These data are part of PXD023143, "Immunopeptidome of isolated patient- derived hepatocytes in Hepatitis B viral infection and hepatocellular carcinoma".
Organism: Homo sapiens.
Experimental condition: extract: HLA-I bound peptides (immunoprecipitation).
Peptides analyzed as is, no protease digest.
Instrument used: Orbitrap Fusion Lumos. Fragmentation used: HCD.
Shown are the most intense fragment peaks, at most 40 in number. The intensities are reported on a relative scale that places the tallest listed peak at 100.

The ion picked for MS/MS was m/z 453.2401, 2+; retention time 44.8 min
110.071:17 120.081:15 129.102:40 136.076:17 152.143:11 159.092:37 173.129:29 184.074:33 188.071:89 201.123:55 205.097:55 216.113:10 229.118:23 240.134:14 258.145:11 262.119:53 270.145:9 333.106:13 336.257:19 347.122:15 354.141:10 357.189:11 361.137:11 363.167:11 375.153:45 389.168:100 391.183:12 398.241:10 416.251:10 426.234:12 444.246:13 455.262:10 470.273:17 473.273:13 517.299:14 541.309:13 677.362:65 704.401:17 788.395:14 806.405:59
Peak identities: 677.362 -> y6+; 806.405 -> y7+; 201.123 -> a2+; 205.097 -> y1+; 262.119 -> y2+; 159.092 -> imm. W; 229.118 -> b2+; 240.134 -> internal-VTG-H2O; 788.395 -> y7-H2O+; 444.246 -> b4+; 426.234 -> b4-H2O+; 363.167 -> y3+; 258.145 -> internal-VTG; 416.251 -> a4+
Match: VEKSVTGW (99%)
Mods: none
Formula: C41H64N10O13
Backbone bonds with an ion: 6 of 7
Residues the ladder does not order: K3-S4